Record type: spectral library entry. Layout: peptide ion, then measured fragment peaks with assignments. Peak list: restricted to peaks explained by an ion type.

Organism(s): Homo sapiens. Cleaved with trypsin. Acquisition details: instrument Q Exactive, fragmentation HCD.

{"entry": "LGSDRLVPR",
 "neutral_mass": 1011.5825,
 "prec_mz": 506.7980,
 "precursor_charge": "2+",
 "peak_list": [[158.094, 191, "y1-NH3"], [171.114, 278, "b2"], [175.120, 800, "y1"], [255.147, 606, "y2-NH3"], [272.174, 662, "y2"], [320.719, 1000, "y5++"], [371.243, 253, "y3"], [450.260, 317, "y8++"], [484.326, 399, "y4"], [497.796, 255, "prec-H2O++"], [498.293, 381, "prec-NH3++"], [512.248, 189, "b5-NH3"], [529.277, 315, "b5"], [642.366, 230, "b6"], [741.430, 684, "b7"], [825.461, 224, "y7-NH3"], [882.484, 643, "y8-NH3"]]}
Posterior probability: 0.90